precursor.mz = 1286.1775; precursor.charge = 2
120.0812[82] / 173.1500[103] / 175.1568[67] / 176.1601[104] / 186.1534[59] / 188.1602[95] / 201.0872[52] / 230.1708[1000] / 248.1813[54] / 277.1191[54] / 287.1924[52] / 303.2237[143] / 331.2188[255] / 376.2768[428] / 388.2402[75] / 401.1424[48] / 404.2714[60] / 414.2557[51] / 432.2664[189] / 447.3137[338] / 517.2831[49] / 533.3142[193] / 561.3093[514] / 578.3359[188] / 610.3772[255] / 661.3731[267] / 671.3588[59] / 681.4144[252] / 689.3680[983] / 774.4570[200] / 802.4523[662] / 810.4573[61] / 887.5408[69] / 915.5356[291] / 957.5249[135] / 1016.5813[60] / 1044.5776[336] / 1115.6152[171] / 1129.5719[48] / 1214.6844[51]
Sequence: (tmt)-TTEQLIEAVNNGDFEAYAK(tmt)
Confidence: confident
Formula: C108[13C]8H181N25[15N]2O38 | Monoisotopic mass: 2570.3270 Da | Mass error: +5.2 ppm | Cleavages seen: 16 of 18 | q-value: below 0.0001 | Protein match: Calcium/calmodulin-dependent protein kinase type II subunit beta (Camk2b, P28652) | Location: 417-435 | Taxon: Mus musculus | Precursor neutral mass: 2570.340 Da | Residues whose order the peaks leave open: G12-D13
Peak assignments: y1 +K(tmt) at 376.2768, y2 +A at 447.3137, y3 +Y at 610.3772, y4 +A at 681.4144, y5 +E at 810.4573, y6 +F at 957.5249, y8 +GD at 1129.5719, b1 +(tmt)-T at 331.2188, b2 +T at 432.2664, b3 +E at 561.3093, b4 +Q at 689.3680, b5 +L at 802.4523, b6 +I at 915.5356, b7 +E at 1044.5776, b8 +A at 1115.6152, b9 +V at 1214.6844, b2-H2O at 414.2557, b4-H2O at 671.3588, a1 at 303.2237, a2 at 404.2714, a3 at 533.3142, a4 at 661.3731, a5 at 774.4570, a6 at 887.5408, a7 at 1016.5813, internal-EA at 201.0872, internal-FE at 277.1191, internal-NNGD at 401.1424, F immonium at 120.0812, intact tag at 230.1708

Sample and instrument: The biological material was derived from Mus musculus. Proteins were proteolysed with trypsin. The mass spectrometer was Orbitrap Fusion Lumos.